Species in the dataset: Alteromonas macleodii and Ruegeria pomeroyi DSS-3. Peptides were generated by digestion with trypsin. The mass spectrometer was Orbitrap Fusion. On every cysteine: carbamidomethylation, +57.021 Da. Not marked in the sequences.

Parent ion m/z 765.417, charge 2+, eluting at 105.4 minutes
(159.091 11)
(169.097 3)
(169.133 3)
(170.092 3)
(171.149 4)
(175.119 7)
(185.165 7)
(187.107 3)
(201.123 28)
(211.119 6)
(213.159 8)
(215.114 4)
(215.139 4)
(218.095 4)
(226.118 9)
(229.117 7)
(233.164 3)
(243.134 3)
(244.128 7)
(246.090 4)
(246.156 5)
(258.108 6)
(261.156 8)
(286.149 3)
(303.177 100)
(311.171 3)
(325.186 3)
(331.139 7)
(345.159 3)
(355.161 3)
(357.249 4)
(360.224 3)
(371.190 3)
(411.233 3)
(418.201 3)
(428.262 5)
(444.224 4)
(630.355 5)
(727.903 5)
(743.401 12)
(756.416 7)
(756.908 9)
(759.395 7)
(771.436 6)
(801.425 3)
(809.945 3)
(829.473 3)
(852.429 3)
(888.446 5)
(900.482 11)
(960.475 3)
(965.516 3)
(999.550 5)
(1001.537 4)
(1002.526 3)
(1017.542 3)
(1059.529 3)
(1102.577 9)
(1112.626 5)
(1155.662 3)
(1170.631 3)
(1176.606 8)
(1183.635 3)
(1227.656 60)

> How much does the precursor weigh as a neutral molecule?
Multiplying (m/z − 1.00728) by 2 gives a neutral mass of 1528.819 Da.

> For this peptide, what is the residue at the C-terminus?
Glycine, symbol G.

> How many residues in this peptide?
It has 14 residues.

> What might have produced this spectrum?
TGLRTLEEVLDARG
Probability: 0.99

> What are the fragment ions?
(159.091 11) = n/a
(169.097 3) = n/a
(169.133 3) = n/a
(170.092 3) = n/a
(171.149 4) = n/a
(175.119 7) = n/a
(185.165 7) = VL-CO internal
(187.107 3) = n/a
(201.123 28) = EV-CO internal
(211.119 6) = n/a
(213.159 8) = VL internal
(215.114 4) = y2-NH3
(215.139 4) = TL internal
(218.095 4) = n/a
(226.118 9) = n/a
(229.117 7) = EV internal
(233.164 3) = n/a
(243.134 3) = LE internal
(244.128 7) = n/a
(246.090 4) = n/a
(246.156 5) = n/a
(258.108 6) = n/a
(261.156 8) = n/a
(286.149 3) = y3-NH3
(303.177 100) = y3
(311.171 3) = n/a
(325.186 3) = n/a
(331.139 7) = n/a
(345.159 3) = n/a
(355.161 3) = n/a
(357.249 4) = n/a
(360.224 3) = n/a
(371.190 3) = n/a
(411.233 3) = b4-NH3
(418.201 3) = y4
(428.262 5) = b4
(444.224 4) = n/a
(630.355 5) = y6
(727.903 5) = b13++
(743.401 12) = n/a
(756.416 7) = precursor-H2O++
(756.908 9) = precursor-NH3++
(759.395 7) = y7
(771.436 6) = b7
(801.425 3) = n/a
(809.945 3) = n/a
(829.473 3) = n/a
(852.429 3) = n/a
(888.446 5) = y8
(900.482 11) = b8
(960.475 3) = n/a
(965.516 3) = n/a
(999.550 5) = b9
(1001.537 4) = y9
(1002.526 3) = n/a
(1017.542 3) = n/a
(1059.529 3) = n/a
(1102.577 9) = y10
(1112.626 5) = b10
(1155.662 3) = n/a
(1170.631 3) = n/a
(1176.606 8) = n/a
(1183.635 3) = n/a
(1227.656 60) = b11

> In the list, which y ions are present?
y3, y4, y6, y7, y8, y9 and y10.